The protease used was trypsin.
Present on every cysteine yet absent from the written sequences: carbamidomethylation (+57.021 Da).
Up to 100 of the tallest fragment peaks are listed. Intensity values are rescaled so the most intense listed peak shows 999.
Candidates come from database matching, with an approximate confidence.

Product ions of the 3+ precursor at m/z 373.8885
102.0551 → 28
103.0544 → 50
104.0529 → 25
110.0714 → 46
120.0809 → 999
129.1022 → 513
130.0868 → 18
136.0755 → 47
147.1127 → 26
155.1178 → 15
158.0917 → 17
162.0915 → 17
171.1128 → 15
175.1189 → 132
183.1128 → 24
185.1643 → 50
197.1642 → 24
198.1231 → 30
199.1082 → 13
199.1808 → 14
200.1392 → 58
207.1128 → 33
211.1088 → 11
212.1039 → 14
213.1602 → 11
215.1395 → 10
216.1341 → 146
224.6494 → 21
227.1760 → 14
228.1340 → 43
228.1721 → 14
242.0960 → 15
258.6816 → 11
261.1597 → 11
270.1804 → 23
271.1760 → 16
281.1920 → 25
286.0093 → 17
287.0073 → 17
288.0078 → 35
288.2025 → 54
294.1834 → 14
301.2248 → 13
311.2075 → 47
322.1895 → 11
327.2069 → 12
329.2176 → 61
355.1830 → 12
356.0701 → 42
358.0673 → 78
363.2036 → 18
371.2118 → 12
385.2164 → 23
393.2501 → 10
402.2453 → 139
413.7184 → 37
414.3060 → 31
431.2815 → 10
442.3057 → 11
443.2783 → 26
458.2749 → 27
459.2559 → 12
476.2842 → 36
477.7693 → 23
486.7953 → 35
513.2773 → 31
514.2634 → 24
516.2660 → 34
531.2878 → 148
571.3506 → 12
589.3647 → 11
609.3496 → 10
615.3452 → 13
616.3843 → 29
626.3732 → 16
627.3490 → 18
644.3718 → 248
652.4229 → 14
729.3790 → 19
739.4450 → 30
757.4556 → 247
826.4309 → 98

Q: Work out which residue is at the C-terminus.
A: The residue is arginine (R).

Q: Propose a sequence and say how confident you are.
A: FSKILENLR - 99%

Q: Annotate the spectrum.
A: 175.1189 y1; 288.2025 y2; 402.2453 y3; 531.2878 y4; 644.3718 y5; 757.4556 y6; 443.2783 y7++; 486.7953 y8++; 363.2036 b3; 476.2842 b4; 589.3647 b5; 158.0917 y1-NH3; 271.1760 y2-NH3; 385.2164 y3-NH3; 513.2773 y4-H2O; 514.2634 y4-NH3; 627.3490 y5-NH3; 739.4450 y6-H2O; 458.2749 b4-H2O; 459.2559 b4-NH3; 207.1128 a2; 198.1231 int. SK-H2O; 199.1808 int. IL-CO; 200.1392 int. NL-CO; 216.1341 int. SK; 227.1760 int. IL; 228.1340 int. NL; 311.2075 int. SKI-H2O; 329.2176 int. SKI; 102.0551 imm. E; 120.0809 imm. F

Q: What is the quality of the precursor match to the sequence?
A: The error is -1.0 ppm relative to the theoretical m/z of 373.8889.